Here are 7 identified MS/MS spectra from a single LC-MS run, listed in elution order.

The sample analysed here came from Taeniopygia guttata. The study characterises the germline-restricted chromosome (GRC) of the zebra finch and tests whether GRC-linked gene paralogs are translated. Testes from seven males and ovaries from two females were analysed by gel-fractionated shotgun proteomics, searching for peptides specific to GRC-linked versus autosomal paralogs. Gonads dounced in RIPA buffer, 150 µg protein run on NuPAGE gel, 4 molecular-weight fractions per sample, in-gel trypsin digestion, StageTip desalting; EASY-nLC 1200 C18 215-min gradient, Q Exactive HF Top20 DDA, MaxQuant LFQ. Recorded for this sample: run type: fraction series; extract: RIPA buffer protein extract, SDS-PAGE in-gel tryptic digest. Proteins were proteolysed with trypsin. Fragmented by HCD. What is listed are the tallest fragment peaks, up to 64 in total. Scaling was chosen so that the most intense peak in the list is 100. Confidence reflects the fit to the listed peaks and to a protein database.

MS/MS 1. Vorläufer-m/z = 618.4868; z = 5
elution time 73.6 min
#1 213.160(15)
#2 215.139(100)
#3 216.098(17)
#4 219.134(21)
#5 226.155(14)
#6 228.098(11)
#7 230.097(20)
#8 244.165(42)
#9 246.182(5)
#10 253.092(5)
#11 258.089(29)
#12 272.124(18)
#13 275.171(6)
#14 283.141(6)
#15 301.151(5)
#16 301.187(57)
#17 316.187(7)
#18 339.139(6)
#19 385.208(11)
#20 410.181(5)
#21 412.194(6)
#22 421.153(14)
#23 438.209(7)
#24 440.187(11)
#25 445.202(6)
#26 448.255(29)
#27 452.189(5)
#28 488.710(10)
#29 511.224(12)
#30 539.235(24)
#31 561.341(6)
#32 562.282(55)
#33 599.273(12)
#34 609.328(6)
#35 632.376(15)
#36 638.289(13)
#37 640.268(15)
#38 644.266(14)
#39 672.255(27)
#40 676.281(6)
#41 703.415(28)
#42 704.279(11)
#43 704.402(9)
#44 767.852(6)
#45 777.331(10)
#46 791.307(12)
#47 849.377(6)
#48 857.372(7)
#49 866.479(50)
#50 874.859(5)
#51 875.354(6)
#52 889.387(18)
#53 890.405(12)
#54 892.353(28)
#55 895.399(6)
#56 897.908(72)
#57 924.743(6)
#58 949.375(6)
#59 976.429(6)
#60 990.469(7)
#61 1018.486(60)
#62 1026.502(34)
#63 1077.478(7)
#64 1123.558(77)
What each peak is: 215.139: b2 | 226.155: y2-H2O | 230.097: internal-PC(cam)-CO | 244.165: y2 | 253.092: internal-HD | 258.089: internal-PC(cam) | 301.151: internal-DGK | 301.187: y3 | 316.187: b3 | 339.139: internal-SGGH | 385.208: b4-H2O | 421.153: internal-PYC(cam) | 438.209: internal-HDGK | 448.255: y4 | 561.341: y5 | 562.282: y10++ | 632.376: y6 | 672.255: internal-PYC(cam)NH | 703.415: y7 | 767.852: y13++ | 849.377: y14++ | 866.479: y8 | 889.387: y15-NH3++ | 897.908: y15++ | 990.469: y17++ | 1026.502: y9 | 1123.558: y10
Best match: TLTSGGHAEHDGKPYC(cam)NHPC(cam)YAALFGPK as its M+3 isotope
Certainty: 99%
Cleavages seen: 15 of 27
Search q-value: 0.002

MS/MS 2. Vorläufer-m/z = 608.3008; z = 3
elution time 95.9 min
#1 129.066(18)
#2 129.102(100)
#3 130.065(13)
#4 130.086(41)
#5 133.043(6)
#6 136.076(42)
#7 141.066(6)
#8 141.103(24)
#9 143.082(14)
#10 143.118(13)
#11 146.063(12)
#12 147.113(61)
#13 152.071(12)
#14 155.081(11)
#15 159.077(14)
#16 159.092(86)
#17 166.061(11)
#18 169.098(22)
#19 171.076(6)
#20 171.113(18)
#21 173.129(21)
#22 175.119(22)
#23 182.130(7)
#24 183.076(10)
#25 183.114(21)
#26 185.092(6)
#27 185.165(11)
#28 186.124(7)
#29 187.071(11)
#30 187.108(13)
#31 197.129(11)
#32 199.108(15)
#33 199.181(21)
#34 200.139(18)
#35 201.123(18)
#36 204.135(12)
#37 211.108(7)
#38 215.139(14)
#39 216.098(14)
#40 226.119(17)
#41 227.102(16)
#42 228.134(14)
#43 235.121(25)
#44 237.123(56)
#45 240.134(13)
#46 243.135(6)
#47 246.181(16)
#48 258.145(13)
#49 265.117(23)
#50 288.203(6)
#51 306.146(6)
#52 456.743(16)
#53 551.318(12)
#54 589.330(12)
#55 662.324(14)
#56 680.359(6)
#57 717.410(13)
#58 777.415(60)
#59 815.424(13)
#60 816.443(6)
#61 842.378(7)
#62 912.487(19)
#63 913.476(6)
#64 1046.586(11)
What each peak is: 129.102: y1-H2O | 130.086: y1-NH3 | 133.043: imm C(cam) | 147.113: y1 | 159.092: imm W | 197.129: y3++ | 200.139: a2 | 211.108: b2-NH3 | 228.134: b2 | 246.181: y2 | 306.146: internal-TGF | 551.318: y5 | 680.359: y6 | 777.415: y7 | 842.378: b7-NH3
Best match: QVDKVEC(cam)WPETGFVK as its M+1 isotope
Certainty: 99%
Cleavages seen: 7 of 14
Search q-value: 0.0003

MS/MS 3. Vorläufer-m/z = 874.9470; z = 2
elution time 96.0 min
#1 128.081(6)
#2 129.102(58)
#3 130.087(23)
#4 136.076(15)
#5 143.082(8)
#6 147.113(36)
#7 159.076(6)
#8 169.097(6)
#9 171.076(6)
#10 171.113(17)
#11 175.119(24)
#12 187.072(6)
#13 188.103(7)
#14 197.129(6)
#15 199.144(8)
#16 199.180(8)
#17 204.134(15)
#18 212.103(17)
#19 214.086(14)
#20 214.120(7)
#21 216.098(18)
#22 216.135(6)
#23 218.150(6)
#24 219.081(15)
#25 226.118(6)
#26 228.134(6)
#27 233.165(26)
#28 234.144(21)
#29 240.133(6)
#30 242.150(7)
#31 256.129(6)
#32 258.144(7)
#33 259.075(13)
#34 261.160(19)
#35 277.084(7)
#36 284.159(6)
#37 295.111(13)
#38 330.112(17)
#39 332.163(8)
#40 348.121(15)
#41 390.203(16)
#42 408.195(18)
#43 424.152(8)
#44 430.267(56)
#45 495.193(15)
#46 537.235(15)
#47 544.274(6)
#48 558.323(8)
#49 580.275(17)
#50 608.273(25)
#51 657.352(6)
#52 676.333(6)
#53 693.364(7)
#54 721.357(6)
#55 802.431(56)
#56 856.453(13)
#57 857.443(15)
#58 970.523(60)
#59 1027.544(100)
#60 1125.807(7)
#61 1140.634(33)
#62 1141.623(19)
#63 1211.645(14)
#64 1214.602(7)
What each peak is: 129.102: y1-H2O | 130.087: y1-NH3 | 147.113: y1 | 169.097: internal-PA | 171.113: internal-LG | 197.129: internal-PV | 216.135: y2-H2O | 219.081: internal-M(ox)A | 226.118: internal-GPA | 233.165: a2 | 234.144: y2 | 242.150: internal-ALG | 256.129: internal-APS | 259.075: internal-EM(ox)-H2O | 261.160: b2 | 277.084: internal-EM(ox) | 284.159: internal-PVS | 330.112: internal-EM(ox)A-H2O | 332.163: internal-M(ox)AL | 348.121: internal-EM(ox)A | 390.203: b3 | 424.152: internal-FEM(ox) | 430.267: y4 | 495.193: internal-FEM(ox)A | 537.235: b4 | 544.274: b5-CH4SO | 608.273: b5 | 693.364: a6 | 721.357: b6 | 802.431: y8 | 856.453: y9-NH3 | 970.523: y10 | 1027.544: y11 | 1140.634: y12
Best match: LFEM(ox)ALGPAPSSTPVSK as its M+1 isotope
Certainty: 99%
Cleavages seen: 10 of 16
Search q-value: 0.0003

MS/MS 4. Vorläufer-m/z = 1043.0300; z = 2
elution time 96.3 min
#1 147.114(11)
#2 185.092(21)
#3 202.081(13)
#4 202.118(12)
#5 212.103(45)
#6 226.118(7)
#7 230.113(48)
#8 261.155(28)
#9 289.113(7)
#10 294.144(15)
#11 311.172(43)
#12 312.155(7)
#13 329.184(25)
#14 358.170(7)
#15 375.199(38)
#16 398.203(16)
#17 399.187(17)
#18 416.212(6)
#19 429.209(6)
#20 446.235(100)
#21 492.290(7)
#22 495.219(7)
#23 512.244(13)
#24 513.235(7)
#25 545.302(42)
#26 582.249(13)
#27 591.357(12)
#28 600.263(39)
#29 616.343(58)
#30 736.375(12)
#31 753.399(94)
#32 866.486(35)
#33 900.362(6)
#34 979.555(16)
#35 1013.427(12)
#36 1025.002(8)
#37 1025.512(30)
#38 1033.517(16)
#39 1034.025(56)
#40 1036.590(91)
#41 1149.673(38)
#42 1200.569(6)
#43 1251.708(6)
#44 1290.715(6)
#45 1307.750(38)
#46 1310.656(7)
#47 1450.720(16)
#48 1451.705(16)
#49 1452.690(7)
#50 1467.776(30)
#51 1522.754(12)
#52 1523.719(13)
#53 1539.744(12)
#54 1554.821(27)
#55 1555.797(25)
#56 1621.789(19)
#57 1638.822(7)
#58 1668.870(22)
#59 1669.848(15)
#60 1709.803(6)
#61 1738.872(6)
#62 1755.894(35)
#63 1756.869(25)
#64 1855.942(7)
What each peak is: 147.114: y1 | 202.081: internal-SN | 202.118: a2 | 212.103: b2-H2O | 230.113: b2 | 261.155: y2 | 289.113: internal-SNS | 311.172: b3-H2O | 312.155: b3-NH3 | 329.184: b3 | 358.170: y3-NH3 | 375.199: y3 | 398.203: b4-H2O | 399.187: b4-NH3 | 416.212: b4 | 429.209: y4-NH3 | 446.235: y4 | 512.244: b5-H2O | 513.235: b5-NH3 | 545.302: y5 | 600.263: b6-NH3 | 616.343: y6 | 736.375: y7-NH3 | 753.399: y7 | 866.486: y8 | 979.555: y9 | 1033.517: precursor-H2O++ | 1034.025: precursor-NH3++ | 1036.590: y10 | 1149.673: y11 | 1200.569: b12-H2O | 1290.715: y13-NH3 | 1307.750: y13 | 1450.720: b14-H2O | 1451.705: b14-NH3 | 1467.776: y14 | 1522.754: b15-NH3 | 1539.744: b15 | 1554.821: y15 | 1621.789: b16-NH3 | 1638.822: b16 | 1668.870: y16 | 1738.872: y17-NH3 | 1755.894: y17
Best match: QTVSNSC(cam)GTIGLIHAVANNK as its M+1 isotope
Certainty: 99%
Cleavages seen: 17 of 19
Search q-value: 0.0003

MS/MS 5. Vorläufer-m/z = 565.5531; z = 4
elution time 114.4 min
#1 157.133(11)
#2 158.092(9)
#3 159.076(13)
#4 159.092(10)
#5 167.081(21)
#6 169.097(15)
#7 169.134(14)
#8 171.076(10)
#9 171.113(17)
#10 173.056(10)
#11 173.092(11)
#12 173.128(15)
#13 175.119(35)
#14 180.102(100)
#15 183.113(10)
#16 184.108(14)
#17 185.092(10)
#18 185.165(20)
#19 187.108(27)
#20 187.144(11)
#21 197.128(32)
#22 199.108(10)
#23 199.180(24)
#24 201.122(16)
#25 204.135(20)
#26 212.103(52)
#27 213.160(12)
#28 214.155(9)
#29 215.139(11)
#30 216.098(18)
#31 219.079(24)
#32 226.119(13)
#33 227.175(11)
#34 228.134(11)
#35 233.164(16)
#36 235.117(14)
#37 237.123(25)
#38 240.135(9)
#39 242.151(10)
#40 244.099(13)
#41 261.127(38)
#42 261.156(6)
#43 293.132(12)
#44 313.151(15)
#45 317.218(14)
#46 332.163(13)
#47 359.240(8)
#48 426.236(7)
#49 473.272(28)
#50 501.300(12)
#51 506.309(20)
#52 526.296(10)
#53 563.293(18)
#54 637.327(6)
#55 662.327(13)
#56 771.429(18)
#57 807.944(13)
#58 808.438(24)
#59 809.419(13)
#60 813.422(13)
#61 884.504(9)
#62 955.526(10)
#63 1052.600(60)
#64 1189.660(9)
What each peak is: 158.092: y1-NH3 | 175.119: y1 | 197.128: b2-CH4SO | 242.151: internal-ALG | 261.127: b2 | 313.151: internal-TPN | 332.163: b3 | 359.240: y3 | 426.236: internal-PTNI | 506.309: y4 | 563.293: internal-PTNIH | 637.327: internal-PNPTNI | 771.429: y7 | 807.944: y15++ | 808.438: y15++ isotope | 884.504: y8 | 1052.600: y10 | 1189.660: y11
Best match: LM(ox)ATPNPTNIHPALGAHFIAR as its M+1 isotope
Certainty: 95%
Cleavages seen: 10 of 20
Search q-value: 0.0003

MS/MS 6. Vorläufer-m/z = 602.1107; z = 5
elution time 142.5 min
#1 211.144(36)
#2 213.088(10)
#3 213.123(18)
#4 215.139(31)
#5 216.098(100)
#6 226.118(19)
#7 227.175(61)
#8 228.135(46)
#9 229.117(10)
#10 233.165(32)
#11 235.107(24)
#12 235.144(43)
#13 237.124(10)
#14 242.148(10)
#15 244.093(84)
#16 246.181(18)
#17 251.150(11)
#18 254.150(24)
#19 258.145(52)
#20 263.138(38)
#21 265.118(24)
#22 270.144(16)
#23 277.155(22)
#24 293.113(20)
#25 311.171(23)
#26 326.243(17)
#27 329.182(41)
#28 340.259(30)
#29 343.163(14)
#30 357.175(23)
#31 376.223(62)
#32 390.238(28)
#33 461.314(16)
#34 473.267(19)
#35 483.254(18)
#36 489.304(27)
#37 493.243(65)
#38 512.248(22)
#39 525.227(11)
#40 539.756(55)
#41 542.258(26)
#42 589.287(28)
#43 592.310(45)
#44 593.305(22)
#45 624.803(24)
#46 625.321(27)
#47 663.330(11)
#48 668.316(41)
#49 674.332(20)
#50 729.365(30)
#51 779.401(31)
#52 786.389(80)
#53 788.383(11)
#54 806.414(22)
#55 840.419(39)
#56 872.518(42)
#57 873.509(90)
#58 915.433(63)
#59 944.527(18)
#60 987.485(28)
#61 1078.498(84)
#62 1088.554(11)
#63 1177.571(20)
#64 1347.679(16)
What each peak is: 211.144: internal-PL | 213.088: internal-PD | 215.139: internal-IT | 216.098: a3 | 227.175: internal-LL | 228.135: internal-IN | 229.117: internal-DI | 235.144: internal-VY-CO | 244.093: b3 | 246.181: y2 | 258.145: internal-SAV | 263.138: internal-VY | 265.118: internal-YE-CO | 293.113: internal-YE | 329.182: a4 | 343.163: internal-DIN | 357.175: b4 | 493.243: y4 | 525.227: b6-NH3 | 539.756: y9++ | 542.258: b6 | 589.287: y10++ | 592.310: y5 | 624.803: y11++ | 668.316: y12++ | 674.332: b13++ | 729.365: y6 | 779.401: b15++ | 786.389: y7 | 915.433: y8 | 1078.498: y9 | 1177.571: y10 | 1347.679: b13
Best match: GADINAPDKHNITPLLSAVYEGHVSC(cam)VK as its M+1 isotope
Certainty: 99%
Cleavages seen: 15 of 27
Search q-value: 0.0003

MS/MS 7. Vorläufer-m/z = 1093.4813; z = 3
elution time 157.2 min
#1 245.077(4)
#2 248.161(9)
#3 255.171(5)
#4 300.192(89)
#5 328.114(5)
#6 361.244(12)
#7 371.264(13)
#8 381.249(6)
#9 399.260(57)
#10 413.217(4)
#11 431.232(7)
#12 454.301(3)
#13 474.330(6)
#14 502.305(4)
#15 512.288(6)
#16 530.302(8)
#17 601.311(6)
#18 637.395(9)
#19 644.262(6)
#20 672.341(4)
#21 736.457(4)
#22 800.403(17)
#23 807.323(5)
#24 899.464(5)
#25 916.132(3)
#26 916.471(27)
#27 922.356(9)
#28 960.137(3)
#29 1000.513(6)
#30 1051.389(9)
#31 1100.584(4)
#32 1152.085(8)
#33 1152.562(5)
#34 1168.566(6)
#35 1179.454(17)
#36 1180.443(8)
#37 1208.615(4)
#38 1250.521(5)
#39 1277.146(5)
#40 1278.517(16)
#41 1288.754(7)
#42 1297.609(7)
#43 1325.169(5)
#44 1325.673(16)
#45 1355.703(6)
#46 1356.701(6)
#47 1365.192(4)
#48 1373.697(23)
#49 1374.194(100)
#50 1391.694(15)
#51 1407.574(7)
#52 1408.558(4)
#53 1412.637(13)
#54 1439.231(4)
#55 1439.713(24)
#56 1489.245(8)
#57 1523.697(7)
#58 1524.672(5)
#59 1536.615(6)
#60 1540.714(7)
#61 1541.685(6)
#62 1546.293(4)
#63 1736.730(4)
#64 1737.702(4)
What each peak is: 248.161: y2 | 361.244: y3 | 474.330: y4 | 637.395: y5 | 644.262: b5 | 736.457: y6 | 807.323: b6 | 922.356: b7 | 1051.389: b8 | 1168.566: y10 | 1179.454: b9 | 1250.521: a10 | 1278.517: b10 | 1297.609: y11 | 1407.574: b11 | 1412.637: y12 | 1523.697: y13-NH3 | 1536.615: b12 | 1540.714: y13 | 1736.730: b14
Best match: RQDEDYDEQVEESLQDEDDSDVYILTK as its M+2 isotope
Certainty: 95%
Cleavages seen: 17 of 26
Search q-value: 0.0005